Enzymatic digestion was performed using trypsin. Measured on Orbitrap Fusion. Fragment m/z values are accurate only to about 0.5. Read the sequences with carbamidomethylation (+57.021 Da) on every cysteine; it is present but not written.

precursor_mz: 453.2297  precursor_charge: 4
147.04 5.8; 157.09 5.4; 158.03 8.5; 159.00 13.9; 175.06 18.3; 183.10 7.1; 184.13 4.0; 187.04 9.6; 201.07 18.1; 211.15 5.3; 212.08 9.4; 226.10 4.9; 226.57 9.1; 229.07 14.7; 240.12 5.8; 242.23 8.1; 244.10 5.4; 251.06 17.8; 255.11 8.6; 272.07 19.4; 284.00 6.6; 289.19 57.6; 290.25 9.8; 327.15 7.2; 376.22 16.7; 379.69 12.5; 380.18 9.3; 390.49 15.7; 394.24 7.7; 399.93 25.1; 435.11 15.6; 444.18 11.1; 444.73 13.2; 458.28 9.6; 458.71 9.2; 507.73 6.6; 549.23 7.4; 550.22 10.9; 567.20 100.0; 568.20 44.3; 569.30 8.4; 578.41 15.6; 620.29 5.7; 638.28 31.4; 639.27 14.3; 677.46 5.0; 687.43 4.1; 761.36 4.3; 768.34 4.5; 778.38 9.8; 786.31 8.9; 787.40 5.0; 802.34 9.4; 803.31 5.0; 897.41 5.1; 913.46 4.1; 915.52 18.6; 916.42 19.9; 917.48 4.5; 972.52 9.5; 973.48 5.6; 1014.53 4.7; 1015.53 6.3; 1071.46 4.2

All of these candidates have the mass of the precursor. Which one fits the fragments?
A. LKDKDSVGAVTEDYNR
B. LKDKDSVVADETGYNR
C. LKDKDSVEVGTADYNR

C, i.e. LKDKDSVEVGTADYNR. Counting the matched b and y ions gives 11 for A, 11 for B and 16 for C.

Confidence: confident
Labelled peaks: [(157.09, "y1-H2O"), (158.03, "y1-NH3"), (175.06, "y1"), (226.57, "y3++"), (242.23, "b2"), (272.07, "y2-NH3"), (289.19, "y2"), (435.11, "y3-NH3"), (458.28, "b8++"), (507.73, "b9++"), (549.23, "y4-H2O"), (550.22, "y4-NH3"), (567.20, "y4"), (568.20, "y4 13C"), (620.29, "y5-H2O"), (638.28, "y5"), (639.27, "y5 13C"), (687.43, "b6"), (761.36, "b14++"), (768.34, "b7-H2O"), (778.38, "y7-H2O"), (786.31, "b7"), (787.40, "b7 13C"), (897.41, "b8-H2O"), (915.52, "b8"), (1014.53, "b9"), (1071.46, "b10")]